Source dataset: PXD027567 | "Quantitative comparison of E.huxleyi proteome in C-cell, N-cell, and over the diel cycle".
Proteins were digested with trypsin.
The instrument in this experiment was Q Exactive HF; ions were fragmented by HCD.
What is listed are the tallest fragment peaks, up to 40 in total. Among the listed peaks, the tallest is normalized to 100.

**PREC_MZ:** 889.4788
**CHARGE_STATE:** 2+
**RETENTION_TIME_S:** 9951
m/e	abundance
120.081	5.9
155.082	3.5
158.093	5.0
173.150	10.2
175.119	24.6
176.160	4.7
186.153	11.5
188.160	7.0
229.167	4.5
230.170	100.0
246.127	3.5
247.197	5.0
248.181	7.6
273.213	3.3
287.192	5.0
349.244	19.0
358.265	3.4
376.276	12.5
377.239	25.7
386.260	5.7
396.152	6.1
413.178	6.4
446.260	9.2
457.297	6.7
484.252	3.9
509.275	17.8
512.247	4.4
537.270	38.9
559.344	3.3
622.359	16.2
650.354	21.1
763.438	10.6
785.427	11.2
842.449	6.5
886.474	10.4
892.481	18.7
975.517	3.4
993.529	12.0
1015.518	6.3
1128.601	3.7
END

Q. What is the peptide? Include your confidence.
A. {"[TMT6plex]-FC[Carbamidomethyl]ILETPGSGNVVR": "secure, 99%"}

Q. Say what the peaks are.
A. imm F (120.081), int PG (155.082), y1-NH3 (158.093), y1 (175.119), tag ion (230.170), a1 (349.244), b1 (377.239), int PGSGN (413.178), a2 (509.275), int PGSGNV (512.247), b2 (537.270), a3 (622.359), b3 (650.354), b4 (763.438), y8 (785.427), y9 (886.474), b5 (892.481), b6-H2O (975.517), b6 (993.529), y10 (1015.518), y11 (1128.601)

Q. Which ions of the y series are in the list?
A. y1, y8, y9, y10 and y11.

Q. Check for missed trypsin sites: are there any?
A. Missed cleavages: none.